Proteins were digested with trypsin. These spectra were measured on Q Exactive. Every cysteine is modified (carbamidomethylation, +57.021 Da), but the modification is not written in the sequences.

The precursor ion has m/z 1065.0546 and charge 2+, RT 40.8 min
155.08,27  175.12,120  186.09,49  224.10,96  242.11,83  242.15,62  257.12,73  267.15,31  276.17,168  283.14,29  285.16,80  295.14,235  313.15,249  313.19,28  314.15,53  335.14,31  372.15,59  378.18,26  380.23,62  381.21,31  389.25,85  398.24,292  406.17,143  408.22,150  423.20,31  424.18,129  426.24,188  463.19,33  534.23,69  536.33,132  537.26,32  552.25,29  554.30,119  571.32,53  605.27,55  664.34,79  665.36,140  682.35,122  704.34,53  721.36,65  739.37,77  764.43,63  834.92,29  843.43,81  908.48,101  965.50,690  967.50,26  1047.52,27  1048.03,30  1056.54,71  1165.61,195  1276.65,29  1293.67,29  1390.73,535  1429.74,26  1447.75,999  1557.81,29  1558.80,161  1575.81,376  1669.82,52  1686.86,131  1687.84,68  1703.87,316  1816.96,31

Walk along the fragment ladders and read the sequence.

Precursor m/z = 1065.0546, charge = 2+, neutral mass = 2128.095 Da.

y series, read from the C-terminus, beginning at water plus a proton (19.018):
y1 175.12: +156.10 = R
y2 276.17: +101.05 = T
y3 389.25: +113.08 = L/I
y4 536.33: +147.08 = F
y5 665.36: +129.03 = E
y6 764.43: +99.07 = V
y8 908.48: +144.05 = a gap consistent with G + S
y9 965.50: +57.02 = G
y11 1165.61: +200.11 = a gap consistent with L/I + S, or T + V
y12 1293.67: +128.06 = Q
y13 1390.73: +97.06 = P
y14 1447.75: +57.02 = G
y15 1575.81: +128.06 = Q
y16 1703.87: +128.06 = Q
y17 1816.96: +113.09 = L/I
What remains between the final y ion and the whole peptide (MH+)? 312.14 = a gap, not read here

For the b series, read from the N-terminus and start from a proton (1.007):
b2 155.08: +154.07 = a gap consistent with G + P
b3 242.11: +87.03 = S
b4 313.15: +71.04 = A
b5 426.24: +113.09 = L/I
b6 554.30: +128.06 = Q
b7 682.35: +128.05 = Q
b8 739.37: +57.02 = G

The steps fix [154.07]SALQQGPQ[200.11]G[144.05]VEFLTR, where a mass stands for residues that they leave open. Leu and Ile weigh the same, so both are written L.

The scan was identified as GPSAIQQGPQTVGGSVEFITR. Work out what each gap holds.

- GP: calculated 154.074, observed 154.07
- TV: calculated 200.116, observed 200.11
- GS: calculated 144.053, observed 144.05
Total: 2128.091 Da calculated, 2128.095 Da from the precursor.

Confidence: 99%
Peaks accounted for: 155.08 [b2] | 175.12 [y1] | 186.09 [int QG] | 224.10 [b3-H2O] | 242.11 [b3] | 242.15 [int IQ] | 257.12 [int QQ] | 276.17 [y2] | 283.14 [int QGP] | 285.16 [a4] | 295.14 [b4-H2O] | 313.15 [b4] | 313.19 [int AIQ] | 389.25 [y3] | 398.24 [a5] | 408.22 [b5-H2O] | 426.24 [b5] | 536.33 [y4] | 537.26 [b6-NH3] | 554.30 [b6] | 664.34 [b7-H2O] | 665.36 [y5] | 682.35 [b7] | 721.36 [b8-H2O] | 739.37 [b8] | 764.43 [y6] | 843.43 [y16-H2O++] | 908.48 [y8] | 965.50 [y9] | 1047.52 [b11-H2O] | 1056.54 [p-NH3++] | 1165.61 [y11] | 1276.65 [y12-NH3] | 1293.67 [y12] | 1390.73 [y13] | 1429.74 [y14-H2O] | 1447.75 [y14] | 1557.81 [y15-H2O] | 1558.80 [y15-NH3] | 1575.81 [y15] | 1686.86 [y16-NH3] | 1703.87 [y16] | 1816.96 [y17]